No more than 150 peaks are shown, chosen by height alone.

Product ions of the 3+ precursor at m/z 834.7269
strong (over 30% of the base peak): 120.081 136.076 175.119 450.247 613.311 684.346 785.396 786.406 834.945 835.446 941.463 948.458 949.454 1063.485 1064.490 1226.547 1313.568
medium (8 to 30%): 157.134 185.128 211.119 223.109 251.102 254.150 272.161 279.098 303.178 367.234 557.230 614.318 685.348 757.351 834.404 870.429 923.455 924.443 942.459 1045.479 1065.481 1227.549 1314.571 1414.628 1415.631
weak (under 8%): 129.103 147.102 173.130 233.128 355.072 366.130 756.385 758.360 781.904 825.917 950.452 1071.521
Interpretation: IASIGGQENAFTSYDYTAYFQR
Certainty: very high
Alternative assignments: none found
Modified residues: none; Theoretical neutral mass: 2501.1499 Da; Precursor mass error: +3.6 ppm; Share of listed intensity explained: 75%; Bonds covered: 15 of 21; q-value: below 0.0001; Order not shown by the fragments: I1-A2, I4-E8, T12-S13
Assignments:
mz,ion
175.119,y1+
303.178,y2+
450.247,y3+
613.311,y4+
684.346,y5+
785.396,y6+
948.458,y7+
1063.485,y8+
1226.547,y9+
1414.628,y11+
185.128,b2+
272.161,b3+
756.385,b8+
870.429,b9+
941.463,b10+
1045.479,y8-H2O+
254.150,b3-H2O+
367.234,b4-H2O+
923.455,b10-H2O+
924.443,b10-NH3+
157.134,a2+
223.109,SY-CO internal
251.102,SY internal
279.098,YD internal
366.130,SYD internal
120.081,Imm-F
136.076,Imm-Y
614.318,y4+ 13C
685.348,y5+ 13C
786.406,y6+ 13C
942.459,b10+ 13C
949.454,y7+ 13C
950.452,y7+ 13C2
1064.490,y8+ 13C
1227.549,y9+ 13C
1415.631,y11+ 13C

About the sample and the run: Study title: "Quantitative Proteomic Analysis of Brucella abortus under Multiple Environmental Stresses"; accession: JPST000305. This one is from Brucella abortus. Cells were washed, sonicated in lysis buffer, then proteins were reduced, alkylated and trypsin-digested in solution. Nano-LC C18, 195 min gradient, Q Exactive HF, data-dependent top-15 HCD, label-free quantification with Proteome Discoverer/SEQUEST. Sample details: strain: 104-M; material: cells. Digestion: trypsin.